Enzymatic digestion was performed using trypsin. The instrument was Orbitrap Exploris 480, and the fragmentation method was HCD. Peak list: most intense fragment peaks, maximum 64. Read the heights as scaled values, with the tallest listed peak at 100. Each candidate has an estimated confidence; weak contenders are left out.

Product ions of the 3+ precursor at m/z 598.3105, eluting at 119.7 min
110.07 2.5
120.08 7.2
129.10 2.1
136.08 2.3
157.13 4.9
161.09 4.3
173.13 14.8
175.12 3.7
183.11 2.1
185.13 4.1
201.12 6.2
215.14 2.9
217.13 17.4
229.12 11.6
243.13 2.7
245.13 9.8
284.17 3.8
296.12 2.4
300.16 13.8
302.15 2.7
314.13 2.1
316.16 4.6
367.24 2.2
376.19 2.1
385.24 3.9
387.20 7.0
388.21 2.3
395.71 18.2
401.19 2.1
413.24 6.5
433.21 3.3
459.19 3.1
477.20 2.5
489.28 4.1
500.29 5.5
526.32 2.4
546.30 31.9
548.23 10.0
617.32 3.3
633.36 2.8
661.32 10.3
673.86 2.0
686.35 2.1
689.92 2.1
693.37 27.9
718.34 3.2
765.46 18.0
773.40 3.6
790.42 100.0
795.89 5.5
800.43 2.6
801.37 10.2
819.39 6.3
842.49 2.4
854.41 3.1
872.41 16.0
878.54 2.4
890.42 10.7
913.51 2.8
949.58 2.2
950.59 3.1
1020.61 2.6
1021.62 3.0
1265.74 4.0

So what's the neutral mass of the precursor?
By the relation M = (m/z − 1.00728) × 3, M is 1791.910 Da.

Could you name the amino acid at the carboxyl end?
It is arginine (R).

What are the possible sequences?
DPTYAIGTAIPFGLNSR
Certainty: high

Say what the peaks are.
175.12 is y1, 376.19 is y3, 489.28 is y4, 546.30 is y5, 693.37 is y6, 790.42 is y7, 395.71 is y7^2+, 314.13 is b3, 477.20 is b4, 548.23 is b5, 661.32 is b6, 718.34 is b7, 819.39 is b8, 890.42 is b9, 245.13 is y2-NH3, 387.20 is y7-NH3^2+, 296.12 is b3-H2O, 459.19 is b4-H2O, 801.37 is b8-H2O, 872.41 is b9-H2O, 157.13 is int(AI-CO), 185.13 is int(AI), 302.15 is int(PFG), 433.21 is int(PTYA), 120.08 is imm(F), 136.08 is imm(Y)
Likely also present: LDAIIPFAALPTAVIHK/3 at m/z 597.36, with 229.12 is b2, 284.17 is y2, 300.16 is b3, 413.24 is b4, 526.32 is b5, 765.46 is y7, 878.54 is y8, 949.58 is y9, 1020.61 is y10